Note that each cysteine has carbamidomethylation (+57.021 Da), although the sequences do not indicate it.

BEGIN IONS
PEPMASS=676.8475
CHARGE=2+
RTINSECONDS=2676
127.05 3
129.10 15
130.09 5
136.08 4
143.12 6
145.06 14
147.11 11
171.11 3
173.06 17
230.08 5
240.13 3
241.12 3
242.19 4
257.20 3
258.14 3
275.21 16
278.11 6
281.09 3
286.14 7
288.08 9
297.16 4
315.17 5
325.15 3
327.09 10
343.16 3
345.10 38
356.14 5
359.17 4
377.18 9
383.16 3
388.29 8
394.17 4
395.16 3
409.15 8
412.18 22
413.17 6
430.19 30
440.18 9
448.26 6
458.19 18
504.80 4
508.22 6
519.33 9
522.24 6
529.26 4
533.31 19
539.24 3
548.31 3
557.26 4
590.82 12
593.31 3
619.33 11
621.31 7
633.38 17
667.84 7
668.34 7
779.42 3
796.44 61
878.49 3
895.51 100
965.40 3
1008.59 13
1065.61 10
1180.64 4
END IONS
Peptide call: DGN[+0.9840]GIVYNMLKK - 99%
Chemical formula: C59H97N15O19S
Precursor error: -0.1 ppm
Explained intensity: 87%
Protein's organism: Homo sapiens
Order taken from the database: none
Peaks accounted for: y(1)-H2O (129.10), y(1)-NH3 (130.09), immonium Y (136.08), internal GI-CO (143.12), a(2) (145.06), y(1) (147.11), internal GI (171.11), b(2) (173.06), internal GN[+0.9840]G (230.08), internal LK (242.19), y(2)-H2O (257.20), y(2) (275.21), internal YN (278.11), internal N[+0.9840]GI (286.14), b(3) (288.08), b(4)-H2O (327.09), internal GN[+0.9840]GI (343.16), b(4) (345.10), internal NML (359.17), internal VYN (377.18), y(3) (388.29), internal YNM (409.15), a(5) (430.19), b(5)-H2O (440.18), y(7)++ (448.26), b(5) (458.19), y(8)++ (504.80), internal VYNM (508.22), y(4) (519.33), internal YNML (522.24), a(6) (529.26), y(9)++ (533.31), b(6)-H2O (539.24), b(6) (557.26), y(10)++ (590.82), y(11)++ (619.33), y(5) (633.38), p-H2O++ (667.84), p-H2O++ isotope (668.34), y(6) (796.44), y(7)-NH3 (878.49), y(7) (895.51), b(9) (965.40), y(8) (1008.59), y(9) (1065.61), y(10) (1180.64)

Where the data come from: Organism: Homo sapiens. Cleaved with trypsin. Fragmented using HCD.